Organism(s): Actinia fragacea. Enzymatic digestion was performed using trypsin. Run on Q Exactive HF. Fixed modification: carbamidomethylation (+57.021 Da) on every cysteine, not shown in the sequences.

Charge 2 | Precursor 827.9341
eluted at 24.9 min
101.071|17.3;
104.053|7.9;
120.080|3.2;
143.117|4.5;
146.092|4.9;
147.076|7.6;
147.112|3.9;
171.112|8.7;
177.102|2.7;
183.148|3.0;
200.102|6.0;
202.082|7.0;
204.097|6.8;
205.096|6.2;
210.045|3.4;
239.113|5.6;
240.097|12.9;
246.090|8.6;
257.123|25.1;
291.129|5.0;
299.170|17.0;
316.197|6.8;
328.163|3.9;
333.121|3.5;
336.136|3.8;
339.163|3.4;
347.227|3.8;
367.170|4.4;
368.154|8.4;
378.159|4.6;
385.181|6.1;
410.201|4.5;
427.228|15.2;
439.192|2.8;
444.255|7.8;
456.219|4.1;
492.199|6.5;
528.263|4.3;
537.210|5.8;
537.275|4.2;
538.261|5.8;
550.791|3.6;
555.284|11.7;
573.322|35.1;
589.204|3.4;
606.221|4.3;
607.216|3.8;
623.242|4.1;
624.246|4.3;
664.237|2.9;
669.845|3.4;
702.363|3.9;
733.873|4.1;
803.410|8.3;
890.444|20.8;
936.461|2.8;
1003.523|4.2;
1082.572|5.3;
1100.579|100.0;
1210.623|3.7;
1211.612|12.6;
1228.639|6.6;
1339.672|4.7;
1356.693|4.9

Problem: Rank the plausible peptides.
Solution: {"VAQQQPISTEPETVK": "99%"}

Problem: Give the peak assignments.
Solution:
101.071 imm Q
143.117 a2
147.112 y1
171.112 b2
200.102 internal AQ
257.123 internal QQ
299.170 b3
347.227 y3
385.181 internal QQQ
410.201 b4-NH3
427.228 b4
456.219 internal AQQQ
528.263 internal PISTE
537.275 b5-H2O
538.261 b5-NH3
550.791 y10(2+)
555.284 b5
573.322 y5
669.845 y12-H2O(2+)
702.363 y6
733.873 y13-H2O(2+)
803.410 y7
890.444 y8
1003.523 y9
1082.572 y10-H2O
1100.579 y10
1210.623 y11-H2O
1211.612 y11-NH3
1228.639 y11
1339.672 y12-NH3
1356.693 y12

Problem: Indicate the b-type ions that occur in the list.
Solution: b2, b3, b4 and b5.